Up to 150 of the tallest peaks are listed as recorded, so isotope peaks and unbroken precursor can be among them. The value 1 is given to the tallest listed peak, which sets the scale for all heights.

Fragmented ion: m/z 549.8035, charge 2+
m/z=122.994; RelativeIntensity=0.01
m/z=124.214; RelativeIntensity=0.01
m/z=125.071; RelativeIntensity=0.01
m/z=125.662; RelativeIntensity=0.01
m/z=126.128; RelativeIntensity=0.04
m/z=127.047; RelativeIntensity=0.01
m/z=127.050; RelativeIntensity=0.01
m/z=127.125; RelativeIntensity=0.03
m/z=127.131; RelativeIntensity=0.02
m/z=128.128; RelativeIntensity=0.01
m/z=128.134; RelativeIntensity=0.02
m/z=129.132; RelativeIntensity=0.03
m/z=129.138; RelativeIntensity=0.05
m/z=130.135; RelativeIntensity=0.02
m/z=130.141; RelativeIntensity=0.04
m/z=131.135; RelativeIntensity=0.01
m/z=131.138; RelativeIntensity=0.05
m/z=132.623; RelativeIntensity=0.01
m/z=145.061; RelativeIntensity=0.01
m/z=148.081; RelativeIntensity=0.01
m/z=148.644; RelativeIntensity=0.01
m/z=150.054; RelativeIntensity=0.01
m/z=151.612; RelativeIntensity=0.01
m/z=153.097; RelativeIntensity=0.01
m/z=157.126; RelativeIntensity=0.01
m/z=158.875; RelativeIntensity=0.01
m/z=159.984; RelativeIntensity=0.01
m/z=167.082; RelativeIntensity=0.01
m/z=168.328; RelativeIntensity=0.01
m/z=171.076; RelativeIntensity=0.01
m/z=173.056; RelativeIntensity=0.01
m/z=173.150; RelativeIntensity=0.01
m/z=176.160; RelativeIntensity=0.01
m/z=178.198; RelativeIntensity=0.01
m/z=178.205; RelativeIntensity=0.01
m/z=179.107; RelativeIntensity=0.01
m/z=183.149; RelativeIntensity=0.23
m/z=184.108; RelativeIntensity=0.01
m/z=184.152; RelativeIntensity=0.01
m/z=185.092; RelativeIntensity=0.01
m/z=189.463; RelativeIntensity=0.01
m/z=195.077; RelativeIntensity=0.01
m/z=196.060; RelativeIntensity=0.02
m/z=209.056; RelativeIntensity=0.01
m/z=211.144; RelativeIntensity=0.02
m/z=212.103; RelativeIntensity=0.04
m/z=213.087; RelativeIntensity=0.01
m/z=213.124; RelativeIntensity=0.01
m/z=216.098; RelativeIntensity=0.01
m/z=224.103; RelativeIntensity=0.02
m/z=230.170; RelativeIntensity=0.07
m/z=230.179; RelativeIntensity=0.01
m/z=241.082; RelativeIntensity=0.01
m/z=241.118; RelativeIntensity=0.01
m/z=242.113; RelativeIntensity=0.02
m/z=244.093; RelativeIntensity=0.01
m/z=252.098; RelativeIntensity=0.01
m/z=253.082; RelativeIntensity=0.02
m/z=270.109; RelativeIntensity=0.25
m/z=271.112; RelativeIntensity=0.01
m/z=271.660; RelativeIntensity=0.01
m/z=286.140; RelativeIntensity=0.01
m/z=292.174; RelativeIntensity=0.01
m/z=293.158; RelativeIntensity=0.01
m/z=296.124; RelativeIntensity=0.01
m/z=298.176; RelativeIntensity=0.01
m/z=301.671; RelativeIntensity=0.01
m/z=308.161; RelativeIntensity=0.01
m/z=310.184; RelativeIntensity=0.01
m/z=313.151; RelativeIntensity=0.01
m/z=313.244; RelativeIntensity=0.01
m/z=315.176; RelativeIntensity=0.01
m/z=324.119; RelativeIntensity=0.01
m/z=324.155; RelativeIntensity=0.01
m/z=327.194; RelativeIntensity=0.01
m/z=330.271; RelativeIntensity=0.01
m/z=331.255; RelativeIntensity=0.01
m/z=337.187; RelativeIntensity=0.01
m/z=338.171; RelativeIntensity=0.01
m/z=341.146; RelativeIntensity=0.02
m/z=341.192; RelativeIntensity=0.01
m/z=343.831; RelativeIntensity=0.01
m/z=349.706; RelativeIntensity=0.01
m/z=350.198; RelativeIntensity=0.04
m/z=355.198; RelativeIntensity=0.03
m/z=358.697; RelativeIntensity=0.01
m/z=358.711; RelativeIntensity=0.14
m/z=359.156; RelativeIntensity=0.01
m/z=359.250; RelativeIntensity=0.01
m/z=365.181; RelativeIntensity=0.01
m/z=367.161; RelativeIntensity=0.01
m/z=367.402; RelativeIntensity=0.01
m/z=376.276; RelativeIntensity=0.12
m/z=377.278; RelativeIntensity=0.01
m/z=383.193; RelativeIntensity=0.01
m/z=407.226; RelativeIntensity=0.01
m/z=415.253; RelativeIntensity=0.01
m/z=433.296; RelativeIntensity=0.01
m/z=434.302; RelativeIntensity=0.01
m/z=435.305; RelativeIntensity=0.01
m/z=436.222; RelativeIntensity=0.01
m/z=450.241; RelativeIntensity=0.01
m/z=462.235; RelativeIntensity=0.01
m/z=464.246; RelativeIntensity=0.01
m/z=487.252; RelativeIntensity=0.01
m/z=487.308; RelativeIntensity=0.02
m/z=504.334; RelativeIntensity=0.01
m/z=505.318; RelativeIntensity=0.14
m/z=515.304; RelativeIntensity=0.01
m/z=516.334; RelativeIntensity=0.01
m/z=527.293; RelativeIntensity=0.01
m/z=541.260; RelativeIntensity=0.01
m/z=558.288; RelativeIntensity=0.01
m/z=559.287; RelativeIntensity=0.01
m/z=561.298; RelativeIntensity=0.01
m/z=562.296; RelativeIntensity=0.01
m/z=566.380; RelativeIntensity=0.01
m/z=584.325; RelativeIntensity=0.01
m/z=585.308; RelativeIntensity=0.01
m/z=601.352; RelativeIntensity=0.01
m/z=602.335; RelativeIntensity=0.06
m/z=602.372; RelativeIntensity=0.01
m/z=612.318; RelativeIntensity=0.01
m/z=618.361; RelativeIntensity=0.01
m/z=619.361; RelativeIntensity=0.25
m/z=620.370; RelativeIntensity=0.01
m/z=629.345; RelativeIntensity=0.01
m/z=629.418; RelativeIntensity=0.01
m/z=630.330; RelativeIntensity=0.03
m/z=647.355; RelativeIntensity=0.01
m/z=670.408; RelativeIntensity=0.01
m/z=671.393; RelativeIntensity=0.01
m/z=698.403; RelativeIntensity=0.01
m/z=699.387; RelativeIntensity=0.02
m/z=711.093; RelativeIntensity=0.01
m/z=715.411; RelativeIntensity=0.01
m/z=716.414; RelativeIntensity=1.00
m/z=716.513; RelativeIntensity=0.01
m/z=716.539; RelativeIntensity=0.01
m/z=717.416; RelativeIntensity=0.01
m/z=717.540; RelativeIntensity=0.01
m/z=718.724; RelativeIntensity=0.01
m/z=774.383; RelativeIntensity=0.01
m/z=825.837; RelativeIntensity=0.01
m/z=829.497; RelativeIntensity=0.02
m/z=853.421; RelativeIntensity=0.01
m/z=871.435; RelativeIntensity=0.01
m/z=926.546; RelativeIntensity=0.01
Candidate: GDPIPNEK(tmt)
Conf.: 0.99
Modifications: a TMT 6/10/11-plex tag on K8
Elemental formula: C45[13C]4H80N11[15N]O16
Error: +0.4 ppm
Share of listed intensity explained: 88%
Bond coverage: 6 of 7
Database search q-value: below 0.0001
Order taken from the database: G1-D2
What each peak is:
126.128	tag reporter
127.125	tag reporter
127.131	tag reporter
128.128	tag reporter
128.134	tag reporter
129.132	tag reporter
129.138	tag reporter
130.135	tag reporter
130.141	tag reporter
131.135	tag reporter
131.138	tag reporter
145.061	a2
173.056	b2
183.149	int. PI-CO
184.108	int. PN-CO
184.152	int. PI-CO 13C
185.092	int. DP-CO
211.144	int. PI
212.103	int. PN
213.087	int. DP
216.098	int. NE-CO
230.170	whole tag
242.113	a3
244.093	int. NE
252.098	b3-H2O
270.109	b3
271.112	b3 13C
341.146	int. PNE
349.706	y4-H2O 2+
350.198	y4-NH3 2+
355.198	a4
358.711	y4 2+
359.250	y1-NH3
365.181	b4-H2O
376.276	y1
377.278	y1 13C
383.193	b4
415.253	y5 2+
462.235	b5-H2O
487.308	y2-H2O
505.318	y2
601.352	y3-H2O
602.335	y3-NH3
619.361	y3
620.370	y3 13C
698.403	y4-H2O
699.387	y4-NH3
716.414	y4
717.416	y4 13C
829.497	y5
926.546	y6

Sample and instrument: Biological source: Mus musculus. Sample conditions: run type: fraction series; material: liver; genotype: Hlcs floxed; time: 24 h fasted; tmt mix: eGFP-injected control and iCre-injected Hlcs liver knockout; fraction: 16. The sample was digested using trypsin. Instrument: Orbitrap Fusion Lumos (fragmentation by HCD).